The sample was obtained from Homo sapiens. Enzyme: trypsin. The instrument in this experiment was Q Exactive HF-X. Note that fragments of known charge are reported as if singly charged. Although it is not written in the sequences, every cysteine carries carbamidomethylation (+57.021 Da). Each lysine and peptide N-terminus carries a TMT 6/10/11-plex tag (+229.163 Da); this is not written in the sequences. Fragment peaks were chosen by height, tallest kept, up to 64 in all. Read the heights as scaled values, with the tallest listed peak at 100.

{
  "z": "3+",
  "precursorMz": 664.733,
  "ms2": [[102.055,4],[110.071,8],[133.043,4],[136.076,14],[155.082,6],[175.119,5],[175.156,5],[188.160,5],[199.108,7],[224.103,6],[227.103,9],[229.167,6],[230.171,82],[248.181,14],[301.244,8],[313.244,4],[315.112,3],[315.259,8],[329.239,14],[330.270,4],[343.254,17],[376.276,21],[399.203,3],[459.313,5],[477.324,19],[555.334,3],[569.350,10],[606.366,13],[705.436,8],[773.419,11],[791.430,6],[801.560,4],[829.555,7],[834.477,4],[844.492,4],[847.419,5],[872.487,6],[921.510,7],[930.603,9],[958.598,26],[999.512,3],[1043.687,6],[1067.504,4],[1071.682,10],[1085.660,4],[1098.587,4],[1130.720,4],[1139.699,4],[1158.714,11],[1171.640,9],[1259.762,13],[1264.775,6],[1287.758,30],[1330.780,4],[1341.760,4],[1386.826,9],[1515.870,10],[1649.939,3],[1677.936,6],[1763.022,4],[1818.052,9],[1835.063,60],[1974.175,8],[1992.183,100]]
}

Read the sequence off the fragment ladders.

With a charge of 3+, the precursor at m/z 664.733 amounts to 1991.177 Da as a neutral molecule.

Beginning at water plus a proton (19.018), read the y ions from the C-terminus:
y1 376.276: +357.258 = K(+229.16)
y2 477.324: +101.048 = T
y3 606.366: +129.042 = E
y4 705.436: +99.070 = V
y5 834.477: +129.041 = E
y6 921.510: +87.033 = S
y 1649.939: +728.429 = an unresolved gap
Remaining mass between the last y ion and MH+: 342.25 = L/I with the terminal +229.16

The b ions, taken from the N-terminus, build up from a proton (1.007):
b1 343.254: +342.247 = L/I with the terminal +229.16
b3 829.555: +486.301 = possibly E + K(+229.16) (order not shown)
b4 958.598: +129.043 = E
b5 1071.682: +113.084 = L/I
b6 1158.714: +87.032 = S
b7 1287.758: +129.044 = E
b8 1386.826: +99.068 = V
b9 1515.870: +129.044 = E
Going from the last b ion to the whole peptide (MH+ minus water): 458.30 = possibly K(+229.16) + T (order not shown)

Result: L(486.301 Da)ELSEVETK, incomplete where a mass is shown. Any L could be I.

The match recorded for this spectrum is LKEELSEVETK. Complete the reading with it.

- K[TMT6plex]E: calculated 486.300, observed 486.301
The whole peptide comes to 1991.176 Da, against 1991.177 measured.

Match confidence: 99%
Peaks accounted for: imm. E 102.055; intact tag 230.171; a1 315.259; b1 343.254; y1 376.276; y2-18 459.313; y2 477.324; y3 606.366; y4 705.436; a3 801.560; b3 829.555; y5 834.477; y6 921.510; a4 930.603; b4 958.598; a5 1043.687; b5 1071.682; a6 1130.720; b6 1158.714; a7 1259.762; b7 1287.758; b8 1386.826; b9 1515.870; y10 1649.939; precursor 1992.183